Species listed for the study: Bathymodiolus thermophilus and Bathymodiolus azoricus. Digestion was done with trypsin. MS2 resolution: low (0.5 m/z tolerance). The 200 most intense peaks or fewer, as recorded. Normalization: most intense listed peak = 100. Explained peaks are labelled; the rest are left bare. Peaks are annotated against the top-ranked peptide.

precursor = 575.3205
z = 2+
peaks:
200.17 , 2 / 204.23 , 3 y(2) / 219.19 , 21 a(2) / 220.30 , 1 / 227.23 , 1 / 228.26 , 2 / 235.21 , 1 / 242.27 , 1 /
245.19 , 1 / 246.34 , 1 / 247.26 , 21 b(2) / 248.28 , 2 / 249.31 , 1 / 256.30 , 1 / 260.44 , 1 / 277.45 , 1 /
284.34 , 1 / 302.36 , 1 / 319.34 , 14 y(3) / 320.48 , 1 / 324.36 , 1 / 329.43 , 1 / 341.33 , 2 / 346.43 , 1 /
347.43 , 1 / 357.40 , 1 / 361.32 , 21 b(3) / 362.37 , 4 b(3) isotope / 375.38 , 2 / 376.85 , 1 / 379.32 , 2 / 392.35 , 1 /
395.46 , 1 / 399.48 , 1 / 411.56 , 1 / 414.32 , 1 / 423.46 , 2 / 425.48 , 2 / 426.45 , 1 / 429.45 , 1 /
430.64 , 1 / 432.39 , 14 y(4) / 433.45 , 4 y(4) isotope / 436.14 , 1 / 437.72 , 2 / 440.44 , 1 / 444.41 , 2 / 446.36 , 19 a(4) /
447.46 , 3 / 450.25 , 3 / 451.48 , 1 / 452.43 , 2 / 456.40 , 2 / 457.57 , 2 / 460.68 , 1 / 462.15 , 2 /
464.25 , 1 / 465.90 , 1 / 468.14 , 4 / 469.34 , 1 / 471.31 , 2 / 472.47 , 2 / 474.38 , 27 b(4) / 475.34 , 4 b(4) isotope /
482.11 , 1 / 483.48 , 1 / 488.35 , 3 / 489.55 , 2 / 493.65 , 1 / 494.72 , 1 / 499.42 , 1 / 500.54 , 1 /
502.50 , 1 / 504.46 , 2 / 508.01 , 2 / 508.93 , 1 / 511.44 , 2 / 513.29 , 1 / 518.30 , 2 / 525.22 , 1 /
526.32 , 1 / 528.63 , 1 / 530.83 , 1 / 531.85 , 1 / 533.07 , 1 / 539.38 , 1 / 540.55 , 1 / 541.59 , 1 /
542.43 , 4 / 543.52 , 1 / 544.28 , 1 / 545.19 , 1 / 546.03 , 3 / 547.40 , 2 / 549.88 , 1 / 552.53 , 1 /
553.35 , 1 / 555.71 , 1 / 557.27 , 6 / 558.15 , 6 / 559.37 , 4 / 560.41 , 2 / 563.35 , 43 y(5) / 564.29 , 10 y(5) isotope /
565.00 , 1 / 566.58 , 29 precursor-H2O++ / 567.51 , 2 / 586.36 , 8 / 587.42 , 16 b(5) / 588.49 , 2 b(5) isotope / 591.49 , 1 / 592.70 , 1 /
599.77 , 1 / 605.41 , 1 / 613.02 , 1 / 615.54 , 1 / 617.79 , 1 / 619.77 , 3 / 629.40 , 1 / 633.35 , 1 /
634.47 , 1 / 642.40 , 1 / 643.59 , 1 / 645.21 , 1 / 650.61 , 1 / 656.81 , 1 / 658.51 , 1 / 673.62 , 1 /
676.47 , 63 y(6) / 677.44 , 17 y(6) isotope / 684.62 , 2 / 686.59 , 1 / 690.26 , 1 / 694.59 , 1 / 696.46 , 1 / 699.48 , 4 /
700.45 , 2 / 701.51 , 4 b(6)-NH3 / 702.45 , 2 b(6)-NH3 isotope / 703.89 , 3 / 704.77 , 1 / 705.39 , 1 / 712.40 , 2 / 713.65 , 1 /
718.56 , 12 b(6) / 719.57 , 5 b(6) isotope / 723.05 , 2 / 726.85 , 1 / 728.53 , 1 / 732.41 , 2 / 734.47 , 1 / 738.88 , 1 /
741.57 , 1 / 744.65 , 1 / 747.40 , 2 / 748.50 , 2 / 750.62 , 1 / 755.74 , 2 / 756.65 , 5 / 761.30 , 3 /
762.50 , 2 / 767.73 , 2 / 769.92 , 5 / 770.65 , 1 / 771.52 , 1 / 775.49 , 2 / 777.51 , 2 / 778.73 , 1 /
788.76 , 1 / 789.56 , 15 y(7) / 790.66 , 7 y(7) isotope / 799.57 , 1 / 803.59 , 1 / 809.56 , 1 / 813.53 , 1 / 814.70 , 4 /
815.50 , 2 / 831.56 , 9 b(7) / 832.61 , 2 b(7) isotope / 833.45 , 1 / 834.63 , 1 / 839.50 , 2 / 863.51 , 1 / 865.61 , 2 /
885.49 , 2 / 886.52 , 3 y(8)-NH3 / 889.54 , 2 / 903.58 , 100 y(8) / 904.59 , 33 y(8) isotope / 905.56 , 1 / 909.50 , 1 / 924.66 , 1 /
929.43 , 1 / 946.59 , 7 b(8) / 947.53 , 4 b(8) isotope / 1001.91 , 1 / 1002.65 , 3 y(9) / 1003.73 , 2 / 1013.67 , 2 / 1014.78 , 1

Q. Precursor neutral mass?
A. 1148.626 Da, which is the difference m/z − 1.00728 multiplied by 2.

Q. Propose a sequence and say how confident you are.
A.
  FVNILMLDGK: 0.99

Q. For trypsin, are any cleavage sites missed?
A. No site was missed.

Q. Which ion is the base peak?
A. Peak at m/z 903.58, assigned y(8): the last 8 residues (NILMLDGK), charge 1+.